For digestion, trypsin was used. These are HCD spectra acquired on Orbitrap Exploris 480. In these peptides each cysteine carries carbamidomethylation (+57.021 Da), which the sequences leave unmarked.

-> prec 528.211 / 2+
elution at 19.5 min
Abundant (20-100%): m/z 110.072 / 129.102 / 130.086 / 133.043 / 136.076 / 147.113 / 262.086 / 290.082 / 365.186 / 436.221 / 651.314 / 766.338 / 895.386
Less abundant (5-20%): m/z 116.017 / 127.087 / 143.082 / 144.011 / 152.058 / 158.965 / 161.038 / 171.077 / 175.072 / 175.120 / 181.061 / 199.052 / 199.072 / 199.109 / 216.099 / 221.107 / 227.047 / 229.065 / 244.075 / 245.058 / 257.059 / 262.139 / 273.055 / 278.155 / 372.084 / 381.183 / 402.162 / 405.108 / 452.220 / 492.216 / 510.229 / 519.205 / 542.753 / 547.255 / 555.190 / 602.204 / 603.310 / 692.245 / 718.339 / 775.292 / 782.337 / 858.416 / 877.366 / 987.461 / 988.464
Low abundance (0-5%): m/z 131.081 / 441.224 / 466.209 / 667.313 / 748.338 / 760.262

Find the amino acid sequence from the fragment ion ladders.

In neutral form, the 2+ precursor at m/z 528.211 has a mass of 1054.407 Da.

The y ions, taken from the C-terminus, build up from water plus a proton (19.018):
y1 147.113: +128.095 = K
y2 278.155: +131.042 = M
y3 365.186: +87.031 = S
y4 436.221: +71.035 = A
y6 651.314: +215.093 = possibly N + T, or Q + S (order not shown)
y7 766.338: +115.024 = D
y8 895.386: +129.048 = E
Delta mass, final y ion to intact peptide (MH+): 160.03 = C(+57.02)

b-ion series, N-terminus onward, starting at 1.007 (a proton):
b2 290.082: +289.075 = possibly C(+57.02) + E (order not shown)
b3 405.108: +115.026 = D

That gives CED{215.093}ASMK; these steps do not settle the rest.

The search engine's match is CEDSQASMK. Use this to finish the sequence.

SQ weighs 215.091, for the gap of 215.093.
Its calculated mass is 1054.406 Da, and the precursor gives 1054.407.

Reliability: 99%
Annotated peaks: 147.113 is y1+; 278.155 is y2+; 365.186 is y3+; 436.221 is y4+; 651.314 is y6+; 766.338 is y7+; 895.386 is y8+; 290.082 is b2+; 405.108 is b3+; 129.102 is y1-H2O+; 130.086 is y1-NH3+; 547.255 is y5-NH3+; 748.338 is y7-H2O+; 877.366 is y8-H2O+; 760.262 is b7-H2O+; 133.043 is a1+; 262.086 is a2+; 519.205 is precursor-H2O++; 216.099 is int(SQ); 402.162 is int(DSQA)